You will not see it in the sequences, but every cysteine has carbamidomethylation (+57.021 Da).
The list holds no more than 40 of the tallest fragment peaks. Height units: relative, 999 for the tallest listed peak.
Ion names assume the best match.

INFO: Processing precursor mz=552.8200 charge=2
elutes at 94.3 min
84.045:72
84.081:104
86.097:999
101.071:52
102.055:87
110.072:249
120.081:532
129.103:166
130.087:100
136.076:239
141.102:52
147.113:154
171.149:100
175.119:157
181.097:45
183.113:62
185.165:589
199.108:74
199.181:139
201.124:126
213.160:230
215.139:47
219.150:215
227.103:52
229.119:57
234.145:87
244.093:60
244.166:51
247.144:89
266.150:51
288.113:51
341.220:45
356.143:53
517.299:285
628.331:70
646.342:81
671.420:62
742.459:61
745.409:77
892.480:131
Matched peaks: {"147.113": "y(1) +K", "234.145": "y(2) +S", "517.299": "y(5) +PSV", "646.342": "y(6) +E", "745.409": "y(7) +V", "892.480": "y(8) +F", "213.160": "b(2) +LV", "129.103": "y(1)-H2O", "130.087": "y(1)-NH3", "628.331": "y(6)-H2O", "185.165": "a(2)", "199.108": "int EP-CO", "201.124": "int VE-CO", "219.150": "int VF-CO", "227.103": "int EP", "229.119": "int VE", "247.144": "int VF", "84.045": "imm. E-H2O", "84.081": "imm. K-NH3", "86.097": "imm. L/I", "102.055": "imm. E", "120.081": "imm. F"}
Match: LVFVEPSVSK (prob. 99%)
Modified residues: none | Chemical formula: C52H85N11O15 | Calculated monoisotopic mass: 1103.6227 Da | Bonds covered: 6 of 9 | Source protein: Aminotransferase class I/classII large domain-containing protein (CELE_T04F3.1, G5EE32) | Species: Caenorhabditis elegans | Residues the ladder does not order: L1-V2, P6-V8

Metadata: Organisms in this study: Caenorhabditis elegans and Homo sapiens. The proteins were cleaved with trypsin. Acquisition details: instrument Q Exactive HF, fragmentation HCD.